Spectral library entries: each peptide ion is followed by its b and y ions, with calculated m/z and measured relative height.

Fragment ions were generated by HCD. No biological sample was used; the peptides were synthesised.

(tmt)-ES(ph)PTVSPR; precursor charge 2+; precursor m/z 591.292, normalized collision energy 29
175.119  420 (y(1))
272.172  569 (y(2))
359.213  719 (b(1))
526.211  430 (b(2))
656.373  999 (y(6))
823.380  320 (b(5))
910.412  200 (b(6))

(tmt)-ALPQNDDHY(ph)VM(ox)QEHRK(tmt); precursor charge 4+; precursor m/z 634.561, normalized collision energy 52
266.692  10 (y(2)++)
301.207  919 (b(1))
335.222  140 (y(3)++)
376.276  240 (y(1))
399.743  20 (y(4)++)
414.291  999 (b(2))
463.772  30 (y(5)++)
511.344  10 (b(3))
532.377  10 (y(2))
560.783  30 (b(8)++)
639.403  60 (b(4))
669.436  20 (y(3))
753.446  10 (b(5))
868.473  30 (b(6))
983.500  60 (b(7))

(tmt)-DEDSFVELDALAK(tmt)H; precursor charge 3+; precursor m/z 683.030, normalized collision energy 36
156.077  440 (y(1))
257.171  80 (y(2)++)
292.690  160 (y(3)++)
345.197  90 (b(1))
349.232  140 (y(4)++)
384.750  140 (y(5)++)
442.264  50 (y(6)++)
474.240  40 (b(2))
498.806  50 (y(7)++)
513.335  420 (y(2))
584.372  559 (y(3))
589.267  310 (b(3))
676.299  519 (b(4))
697.456  220 (y(4))
768.493  180 (y(5))
823.367  999 (b(5))
883.520  220 (y(6))
922.436  430 (b(6))
946.506  110 (b(13)++)
996.604  60 (y(7))
1051.478  400 (b(7))
1125.646  60 (y(8))
1164.562  20 (b(8))
1279.589  100 (b(9))
1350.626  30 (b(10))

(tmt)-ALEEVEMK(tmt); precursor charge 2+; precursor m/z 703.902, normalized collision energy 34
301.207  929 (b(1))
376.276  669 (y(1))
414.291  629 (b(2))
507.316  789 (y(2))
543.334  759 (b(3))
636.359  669 (y(3))
672.377  999 (b(4))
735.427  589 (y(4))
771.445  500 (b(5))
864.470  470 (y(5))
900.488  689 (b(6))
993.512  490 (y(6))
1031.528  260 (b(7))
1106.596  529 (y(7))

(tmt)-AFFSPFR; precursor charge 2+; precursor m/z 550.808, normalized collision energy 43
175.119  999 (y(1))
301.207  549 (b(1))
322.187  30 (y(2))
419.240  200 (y(3))
448.276  679 (b(2))
506.272  110 (y(4))
595.344  579 (b(3))
653.341  120 (y(5))
682.376  679 (b(4))
800.409  130 (y(6))

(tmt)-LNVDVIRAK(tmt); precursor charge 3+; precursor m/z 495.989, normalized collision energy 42
302.211  40 (y(3)++)
343.254  200 (b(1))
358.753  50 (y(4)++)
376.276  390 (y(1))
408.287  799 (y(5)++)
447.313  509 (y(2))
457.297  420 (b(2))
465.800  30 (y(6)++)
515.335  30 (y(7)++)
520.327  100 (b(7)++)
555.845  10 (b(8)++)
556.366  160 (b(3))
572.356  140 (y(8)++)
603.414  20 (y(3))
671.393  999 (b(4))
716.498  10 (y(4))
770.461  190 (b(5))
815.566  20 (y(5))
883.545  30 (b(6))
930.593  40 (y(6))
1029.662  20 (y(7))
1143.705  30 (y(8))

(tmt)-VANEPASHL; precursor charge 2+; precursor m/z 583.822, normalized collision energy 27
269.161  599 (y(2))
356.193  200 (y(3))
518.275  999 (b(8)++)
524.283  300 (y(5))
643.361  500 (b(4))
811.451  200 (b(6))
898.483  599 (b(7))

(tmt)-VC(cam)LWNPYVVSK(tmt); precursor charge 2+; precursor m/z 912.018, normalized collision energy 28
329.239  539 (b(1))
376.276  400 (y(1))
461.284  40 (y(6)++)
463.308  589 (y(2))
489.269  290 (b(2))
562.376  509 (y(3))
602.353  480 (b(3))
661.445  160 (y(4))
747.902  30 (y(10)++)
788.433  509 (b(4))
824.508  50 (y(5))
902.476  979 (b(5))
921.561  999 (y(6))
1035.604  330 (y(7))
1162.592  80 (b(7))
1221.683  160 (y(8))
1261.660  110 (b(8))
1334.767  80 (y(9))
1360.729  80 (b(9))
1447.760  30 (b(10))
1494.798  80 (y(10))

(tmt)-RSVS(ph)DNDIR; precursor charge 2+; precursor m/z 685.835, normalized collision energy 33
175.119  110 (y(1))
288.203  999 (y(2))
386.271  50 (b(1))
473.303  20 (b(2))
517.273  110 (y(4))
572.372  20 (b(3))
632.300  30 (y(5))
854.397  30 (b(5))
1083.467  70 (b(7))

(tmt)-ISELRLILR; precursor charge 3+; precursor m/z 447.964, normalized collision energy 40
175.119  999 (y(1))
288.203  230 (y(2))
335.740  60 (y(5)++)
343.254  310 (b(1))
392.282  719 (y(6)++)
401.287  320 (y(3))
414.761  519 (b(5)++)
430.286  500 (b(2))
456.803  10 (y(7)++)
471.303  190 (b(6)++)
500.319  130 (y(8)++)
514.371  599 (y(4))
527.845  160 (b(7)++)
559.329  759 (b(3))
584.387  80 (b(8)++)
672.413  130 (b(4))
941.598  20 (b(6))
999.631  20 (y(8))

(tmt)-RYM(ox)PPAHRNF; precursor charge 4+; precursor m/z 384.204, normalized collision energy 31
166.086  549 (y(1))
193.639  110 (b(1)++)
275.171  360 (b(2)++)
287.148  140 (y(4)++)
348.689  999 (b(3)++)
371.193  150 (y(6)++)
397.215  230 (b(4)++)
419.720  190 (y(7)++)
436.230  519 (y(3))
445.741  90 (b(5)++)
456.910  60 (b(9)+++)
481.260  260 (b(6)++)
573.289  639 (y(4))
644.326  360 (y(5))
741.379  270 (y(6))

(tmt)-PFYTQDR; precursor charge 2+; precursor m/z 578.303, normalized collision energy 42
175.119  999 (y(1))
290.146  40 (y(2))
327.223  20 (b(1))
418.204  60 (y(3))
474.291  290 (b(2))
519.252  50 (y(4))
637.355  210 (b(3))
682.315  60 (y(5))
738.402  80 (b(4))
829.384  60 (y(6))
981.488  110 (b(6))

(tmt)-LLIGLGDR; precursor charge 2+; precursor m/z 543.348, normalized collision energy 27
175.119  999 (y(1))
290.146  20 (y(2))
343.254  220 (b(1))
347.167  20 (y(3))
456.338  150 (b(2))
517.273  110 (y(5))
569.422  200 (b(3))
626.444  100 (b(4))
630.357  100 (y(6))
739.528  110 (b(5))
743.441  170 (y(7))
796.549  30 (b(6))
911.576  539 (b(7))